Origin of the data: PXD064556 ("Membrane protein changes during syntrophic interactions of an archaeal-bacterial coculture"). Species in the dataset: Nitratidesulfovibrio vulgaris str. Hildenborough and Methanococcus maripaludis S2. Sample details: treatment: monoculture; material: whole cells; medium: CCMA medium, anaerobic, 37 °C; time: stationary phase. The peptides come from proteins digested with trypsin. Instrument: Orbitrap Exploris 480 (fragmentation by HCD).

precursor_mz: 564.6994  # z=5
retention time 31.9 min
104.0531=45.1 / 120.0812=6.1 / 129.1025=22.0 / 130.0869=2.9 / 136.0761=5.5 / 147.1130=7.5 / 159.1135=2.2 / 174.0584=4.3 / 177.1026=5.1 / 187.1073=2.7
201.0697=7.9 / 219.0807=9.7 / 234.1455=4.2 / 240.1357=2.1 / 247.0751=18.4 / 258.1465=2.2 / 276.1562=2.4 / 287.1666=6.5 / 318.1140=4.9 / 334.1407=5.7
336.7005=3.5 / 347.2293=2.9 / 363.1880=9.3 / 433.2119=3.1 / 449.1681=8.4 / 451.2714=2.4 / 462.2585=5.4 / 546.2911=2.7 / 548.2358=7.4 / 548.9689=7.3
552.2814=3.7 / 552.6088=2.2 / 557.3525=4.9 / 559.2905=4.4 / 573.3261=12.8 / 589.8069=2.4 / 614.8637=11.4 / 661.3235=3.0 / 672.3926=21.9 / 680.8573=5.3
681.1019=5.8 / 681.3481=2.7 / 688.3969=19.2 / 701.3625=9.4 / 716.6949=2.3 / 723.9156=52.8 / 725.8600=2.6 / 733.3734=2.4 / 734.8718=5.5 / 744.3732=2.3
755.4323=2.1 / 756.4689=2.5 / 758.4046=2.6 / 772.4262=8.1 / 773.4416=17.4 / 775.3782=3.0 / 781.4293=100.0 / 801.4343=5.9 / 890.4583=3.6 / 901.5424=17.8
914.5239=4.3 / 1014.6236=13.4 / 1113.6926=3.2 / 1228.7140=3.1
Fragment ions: [(147.1130, "y1 +K"), (234.1455, "y2 +S"), (347.2293, "y3 +I"), (573.3261, "y5 +PE"), (287.1666, "y5++"), (672.3926, "y6 +V"), (336.7005, "y6++"), (801.4343, "y7 +E"), (914.5239, "y8 +I"), (701.3625, "y12++"), (187.1073, "b2 +VS"), (716.6949, "b18+++"), (129.1025, "y1-H2O"), (130.0869, "y1-NH3"), (159.1135, "a2"), (136.0761, "imm. Y")]
Leading candidate: VSDDIKKELNYLDDEKIEVPEISK - 0.90
Mods: none; Formula: C124H203N29O45; Calculated mass: 2818.4488 Da; Precursor mass error: +4.2 ppm; Explained intensity: 20%; Backbone bonds with an ion: 9 of 23; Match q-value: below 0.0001; Taxon: Methanococcus maripaludis; Neutral mass: 2818.461 Da; Order not fixed by the main ion series: V1-S2, D3-L12, D13-K16, P20-E21
Likely interfering peptide: MDAFDVIKTPIVSEK, charge 3, m/z 564.97; its peaks: b2 247.0751, y2 276.1562, b3 318.1140, y3 363.1880, y4 462.2585, y7 773.4416, y8 901.5424, y9 1014.6236, y10 1113.6926, y11 1228.7140